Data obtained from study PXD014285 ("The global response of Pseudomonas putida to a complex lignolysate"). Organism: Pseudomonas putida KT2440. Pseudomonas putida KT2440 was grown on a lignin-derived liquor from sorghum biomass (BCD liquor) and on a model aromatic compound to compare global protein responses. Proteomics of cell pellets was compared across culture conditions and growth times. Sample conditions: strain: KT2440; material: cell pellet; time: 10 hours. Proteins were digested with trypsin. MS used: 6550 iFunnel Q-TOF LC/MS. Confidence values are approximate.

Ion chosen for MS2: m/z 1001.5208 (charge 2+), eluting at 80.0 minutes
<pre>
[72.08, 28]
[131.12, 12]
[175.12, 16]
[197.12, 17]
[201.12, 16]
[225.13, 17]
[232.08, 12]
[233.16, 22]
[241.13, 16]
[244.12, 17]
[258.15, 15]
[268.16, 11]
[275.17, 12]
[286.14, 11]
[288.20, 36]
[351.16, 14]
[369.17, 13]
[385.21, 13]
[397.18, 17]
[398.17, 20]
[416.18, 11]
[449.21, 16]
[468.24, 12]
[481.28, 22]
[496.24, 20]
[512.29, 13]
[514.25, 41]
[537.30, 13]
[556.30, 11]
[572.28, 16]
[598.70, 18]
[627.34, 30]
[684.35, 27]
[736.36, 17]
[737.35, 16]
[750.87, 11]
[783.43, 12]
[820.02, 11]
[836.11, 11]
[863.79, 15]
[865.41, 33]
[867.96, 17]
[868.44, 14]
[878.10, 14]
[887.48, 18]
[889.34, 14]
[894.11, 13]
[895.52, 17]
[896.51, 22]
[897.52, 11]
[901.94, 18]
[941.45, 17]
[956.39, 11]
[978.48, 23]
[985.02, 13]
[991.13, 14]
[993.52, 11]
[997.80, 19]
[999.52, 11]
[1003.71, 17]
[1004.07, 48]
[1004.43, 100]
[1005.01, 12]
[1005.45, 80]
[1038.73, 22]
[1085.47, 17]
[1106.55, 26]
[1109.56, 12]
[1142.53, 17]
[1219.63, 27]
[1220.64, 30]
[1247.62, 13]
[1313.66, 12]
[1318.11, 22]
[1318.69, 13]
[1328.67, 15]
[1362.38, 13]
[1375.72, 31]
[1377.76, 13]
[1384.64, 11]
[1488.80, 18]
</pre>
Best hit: ELGDVLGVLQLEADDFLR [secure, 99%]
Mods: none; Formula: C89H144N22O30; Monoisotopic mass: 2001.0419 Da; Cleavages seen: 10 of 17; From protein: Cysteine--tRNA ligase (cysS, Q88IU4); Residues: 385-402; Species: Pseudomonas putida; Neutral mass: 2001.027 Da; Order not fixed by the main ion series: E1-V5, A13-F16
Interpreted peaks: 72.08 -> immonium V | 175.12 -> y_1 | 225.13 -> b_2-H2O | 286.14 -> internal LGD | 288.20 -> y_2 | 397.18 -> b_4-H2O | 496.24 -> b_5-H2O | 514.25 -> b_5 | 627.34 -> b_6 | 684.35 -> b_7 | 736.36 -> y_6 | 783.43 -> b_8 | 865.41 -> y_7 | 896.51 -> b_9 | 978.48 -> y_8 | 1106.55 -> y_9 | 1219.63 -> y_10 | 1220.64 -> y_10 13C | 1318.69 -> y_11 | 1375.72 -> y_12 | 1488.80 -> y_13